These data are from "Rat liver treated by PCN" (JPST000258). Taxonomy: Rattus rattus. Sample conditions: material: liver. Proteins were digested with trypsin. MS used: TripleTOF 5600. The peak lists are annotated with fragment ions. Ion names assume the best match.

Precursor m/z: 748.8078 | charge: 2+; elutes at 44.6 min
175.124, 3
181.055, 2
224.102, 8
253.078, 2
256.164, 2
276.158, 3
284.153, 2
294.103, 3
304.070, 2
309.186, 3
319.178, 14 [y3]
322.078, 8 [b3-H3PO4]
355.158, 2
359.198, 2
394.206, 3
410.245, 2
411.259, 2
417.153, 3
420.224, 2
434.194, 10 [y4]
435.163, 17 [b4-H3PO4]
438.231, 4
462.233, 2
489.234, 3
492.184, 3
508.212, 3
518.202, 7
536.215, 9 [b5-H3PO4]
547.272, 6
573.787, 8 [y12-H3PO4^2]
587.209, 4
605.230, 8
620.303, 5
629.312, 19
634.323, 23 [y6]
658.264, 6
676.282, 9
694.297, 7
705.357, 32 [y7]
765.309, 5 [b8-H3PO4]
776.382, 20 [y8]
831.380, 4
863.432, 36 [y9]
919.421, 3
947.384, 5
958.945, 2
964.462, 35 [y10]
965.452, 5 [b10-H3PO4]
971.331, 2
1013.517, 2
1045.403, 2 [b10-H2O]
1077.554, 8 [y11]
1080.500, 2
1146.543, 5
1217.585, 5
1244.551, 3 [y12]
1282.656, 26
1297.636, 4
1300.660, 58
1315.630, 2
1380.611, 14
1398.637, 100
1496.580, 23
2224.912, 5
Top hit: T[Phospho]AS[Phospho]LTSAASIDGSR
Estimated confidence: almost certain
Elemental formula: C53H95N17O29P2 | Theoretical neutral mass: 1495.5957 Da | Precursor mass error: +3.6 ppm | Bonds covered: 9 of 13 | Protein match: Protein NDRG2 (Ndrg2, Q8VBU2) | Location: 330-343 | Order not fixed by the main ion series: T1-A2, S9-I10, G12-R14